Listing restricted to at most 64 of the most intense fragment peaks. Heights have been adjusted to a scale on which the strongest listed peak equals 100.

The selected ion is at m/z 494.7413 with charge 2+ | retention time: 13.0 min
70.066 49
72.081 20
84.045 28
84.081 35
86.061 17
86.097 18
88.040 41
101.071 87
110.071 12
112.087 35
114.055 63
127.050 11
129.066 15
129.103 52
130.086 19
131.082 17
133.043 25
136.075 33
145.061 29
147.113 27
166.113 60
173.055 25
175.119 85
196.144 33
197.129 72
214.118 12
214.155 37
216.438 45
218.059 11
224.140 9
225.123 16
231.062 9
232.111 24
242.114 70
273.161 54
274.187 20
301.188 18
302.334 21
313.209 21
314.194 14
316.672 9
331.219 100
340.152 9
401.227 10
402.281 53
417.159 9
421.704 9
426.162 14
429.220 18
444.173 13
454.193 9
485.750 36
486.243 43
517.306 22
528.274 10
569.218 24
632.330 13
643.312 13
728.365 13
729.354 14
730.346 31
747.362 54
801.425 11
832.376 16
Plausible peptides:
1. [+42.0106]-AQSDVDRR, 90%
Elemental formula: C38H65N15O16
Monoisotopic mass: 987.4734 Da
Precursor error: -5.4 ppm
Intensity explained: 40%
Bonds covered: 5 of 7
Identified fragments:
- y1, 175.119
- y2, 331.219
- y4²⁺, 273.161
- b1, 114.055
- b2, 242.114
- b4, 444.173
- y2-H2O, 313.209
- y2-NH3, 314.194
- y3-NH3, 429.220
- y5-NH3, 643.312
- y6-NH3, 730.346
- b4-H2O, 426.162
- a1, 86.061
- a2, 214.118
- internal-SDVD, 417.159
- Imm-V, 72.081
- Imm-Q-NH3, 84.045
- Imm-D, 88.040
- Imm-Q, 101.071
- Imm-R-NH3, 112.087

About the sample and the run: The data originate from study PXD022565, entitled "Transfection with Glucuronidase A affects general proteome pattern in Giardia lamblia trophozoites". The sample was taken from Giardia duodenalis assemblage B. Digestion protease: trypsin. Setup: Q Exactive HF, HCD.